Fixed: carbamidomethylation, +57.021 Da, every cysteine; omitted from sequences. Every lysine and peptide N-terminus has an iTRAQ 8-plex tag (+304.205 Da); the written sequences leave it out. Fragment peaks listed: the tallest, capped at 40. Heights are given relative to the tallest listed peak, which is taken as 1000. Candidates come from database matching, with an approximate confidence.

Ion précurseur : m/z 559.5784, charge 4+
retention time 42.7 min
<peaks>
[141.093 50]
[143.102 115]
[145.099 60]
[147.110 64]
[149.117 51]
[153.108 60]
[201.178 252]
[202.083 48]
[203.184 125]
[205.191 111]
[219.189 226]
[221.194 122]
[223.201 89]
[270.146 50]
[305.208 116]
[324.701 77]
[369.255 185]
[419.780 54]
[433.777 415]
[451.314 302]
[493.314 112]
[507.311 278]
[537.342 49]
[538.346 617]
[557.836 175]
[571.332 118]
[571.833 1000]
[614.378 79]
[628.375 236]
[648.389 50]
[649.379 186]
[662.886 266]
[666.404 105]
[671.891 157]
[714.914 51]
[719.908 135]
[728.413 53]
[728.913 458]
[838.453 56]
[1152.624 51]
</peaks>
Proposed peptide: KEFEISNLQSK
Match probability: 50%
Next best: KEFELSNLQSK (confidence 50%)
These differ only by I and L, which have the same mass.
Precursor neutral mass: 2234.284 Da
Peak annotations (first sequence): 202.083 internal SN | 305.208 whole tag | 324.701 y3-H2O^2+ | 369.255 b1^2+ | 433.777 b2^2+ | 451.314 y1 | 507.311 b3^2+ | 538.346 y2 | 571.833 b4^2+ | 628.375 b5^2+ | 648.389 y3-H2O | 649.379 y3-NH3 | 662.886 b6-H2O^2+ | 666.404 y3 | 671.891 b6^2+ | 719.908 b7-H2O^2+ | 728.913 b7^2+

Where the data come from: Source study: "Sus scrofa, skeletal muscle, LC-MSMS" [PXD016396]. Organism of origin: Sus scrofa domesticus. Conditions of this sample: run type: fraction series; strain: Duroc x Landrace x Large White crossbred; material: longissimus dorsi skeletal muscle; multiplexed diets: control (1.31% lysine), lysine deficiency (0.83% lysine), lysine rescue, pooled reference; fraction: 14. The peptides come from proteins digested with trypsin. Instrument = Orbitrap Fusion; fragmentation = HCD.